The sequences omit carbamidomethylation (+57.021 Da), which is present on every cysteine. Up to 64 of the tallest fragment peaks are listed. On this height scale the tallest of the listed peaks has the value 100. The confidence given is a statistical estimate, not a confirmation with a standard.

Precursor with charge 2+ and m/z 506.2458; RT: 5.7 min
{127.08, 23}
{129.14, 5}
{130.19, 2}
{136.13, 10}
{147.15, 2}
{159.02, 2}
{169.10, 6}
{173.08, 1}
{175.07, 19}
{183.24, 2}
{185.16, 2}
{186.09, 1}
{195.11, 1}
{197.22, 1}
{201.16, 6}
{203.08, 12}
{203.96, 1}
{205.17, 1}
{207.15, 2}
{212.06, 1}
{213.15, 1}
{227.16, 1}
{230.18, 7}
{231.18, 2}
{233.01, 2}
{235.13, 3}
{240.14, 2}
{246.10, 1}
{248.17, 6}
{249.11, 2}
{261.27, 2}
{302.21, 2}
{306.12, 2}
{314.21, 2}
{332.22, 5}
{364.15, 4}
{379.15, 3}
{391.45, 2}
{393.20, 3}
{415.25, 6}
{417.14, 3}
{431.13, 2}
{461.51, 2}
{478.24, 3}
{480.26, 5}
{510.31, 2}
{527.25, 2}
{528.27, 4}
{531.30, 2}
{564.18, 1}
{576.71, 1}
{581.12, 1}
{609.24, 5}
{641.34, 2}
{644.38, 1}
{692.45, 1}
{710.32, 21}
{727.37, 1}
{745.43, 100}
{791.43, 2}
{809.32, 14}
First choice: AMVTETMTK
Chance of being right: 99%
Chemical formula: C41H74N10O15S2
Calculated mass: 1010.4777 Da
Precursor error: -0.6 ppm
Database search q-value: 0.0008
Observed mass: 1010.477 Da
Order not shown by the fragments: A1-M2, T8-K9
Fragment assignments: 129.14 (y1-H2O) | 175.07 (a2) | 203.08 (b2) | 230.18 (y2-H2O) | 248.17 (y2) | 302.21 (b3) | 379.15 (y3) | 480.26 (y4) | 609.24 (y5) | 710.32 (y6) | 791.43 (y7-H2O) | 809.32 (y7)

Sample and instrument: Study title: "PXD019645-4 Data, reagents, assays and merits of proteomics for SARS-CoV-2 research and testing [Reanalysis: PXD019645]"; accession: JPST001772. Proteins were cut into peptides with trypsin. The peptides were measured on Orbitrap Fusion Lumos. Fragment m/z values are accurate only to about 0.5.